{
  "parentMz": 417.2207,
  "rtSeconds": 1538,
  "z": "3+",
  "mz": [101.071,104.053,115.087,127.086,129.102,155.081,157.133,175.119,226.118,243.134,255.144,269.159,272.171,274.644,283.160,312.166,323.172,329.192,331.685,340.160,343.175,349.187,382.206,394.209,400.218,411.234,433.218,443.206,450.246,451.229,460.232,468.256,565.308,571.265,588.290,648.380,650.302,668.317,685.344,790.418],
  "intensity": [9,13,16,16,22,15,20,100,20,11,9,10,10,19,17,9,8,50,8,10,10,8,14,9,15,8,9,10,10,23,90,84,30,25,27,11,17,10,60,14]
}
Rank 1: KGPQGPPQMGPR - high, 99%
Elemental formula: C53H88N18O15S; Error: +0.4 ppm; Protein match: Photosystem I reaction center subunit VI, chloroplastic (AXG93_1838s1400, A0A176WF41); Position in protein: 128-139; Species: Marchantia polymorpha; Order taken from the database: K1-Q4
Identified fragments: immonium Q 101.071, immonium M 104.053, internal GP-28 127.086, internal GP 155.081, y1 175.119, b5-17^2+ 226.118, y2-17 255.144, y2 272.171, b6-17^2+ 274.644, b6^2+ 283.160, y3-17 312.166, b7-17^2+ 323.172, y3 329.192, b7^2+ 331.685, internal GPQG 340.160, y6^2+ 343.175, b4-17 394.209, b4 411.234, y4-17 443.206, b5-18 450.246, b5-17 451.229, y4 460.232, b5 468.256, b6 565.308, y5-17 571.265, y5 588.290, y6-17 668.317, y6 685.344, b8 790.418

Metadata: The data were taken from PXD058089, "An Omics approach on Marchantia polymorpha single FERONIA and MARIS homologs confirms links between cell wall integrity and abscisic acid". Taxon: Marchantia polymorpha. Sample conditions: run type: fraction series; material: thallus with rhizoids; pooled conditions: Tak-1, Tak-2, Mpfer-1, Mpmri-1; extract: strong cation exchange fractionation; fraction: SCX fraction 8. Digestion: trypsin. The peptide ions were fragmented by HCD; the mass spectrometer was Q Exactive Plus.